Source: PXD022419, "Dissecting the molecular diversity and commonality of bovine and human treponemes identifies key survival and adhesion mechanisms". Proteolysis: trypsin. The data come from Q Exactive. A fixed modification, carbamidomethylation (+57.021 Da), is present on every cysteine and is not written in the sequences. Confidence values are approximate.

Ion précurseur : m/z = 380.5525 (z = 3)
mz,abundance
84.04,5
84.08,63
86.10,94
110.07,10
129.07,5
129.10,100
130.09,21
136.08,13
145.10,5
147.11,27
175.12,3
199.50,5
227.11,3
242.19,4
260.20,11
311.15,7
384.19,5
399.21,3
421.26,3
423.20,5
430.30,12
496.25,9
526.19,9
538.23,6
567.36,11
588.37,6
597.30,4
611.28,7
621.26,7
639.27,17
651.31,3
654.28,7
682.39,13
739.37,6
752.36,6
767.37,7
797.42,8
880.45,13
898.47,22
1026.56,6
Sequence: IKTDDHGLLK, probability 99%
PTMs: none
Formula: C50H86N14O16
Calculated monoisotopic mass: 1138.6346 Da
Cleavages seen: 9 of 9
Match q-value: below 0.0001
Precursor neutral mass: 1138.636 Da
Stretches of unproven order: none
Fragment annotation: {"imm. K-NH3": 84.08, "imm. L/I": 86.10, "imm. H": 110.07, "y1-H2O": 129.10, "y1-NH3": 130.09, "y1": 147.11, "b2": 242.19, "y2": 260.20, "b7 2+": 384.19, "y7 2+": 399.21, "internal HGLL": 421.26, "internal DHGL": 423.20, "y4": 430.30, "y5": 567.36, "y6": 682.39, "a7": 739.37, "b7": 767.37, "y7": 797.42, "b8": 880.45, "y8": 898.47, "y9": 1026.56}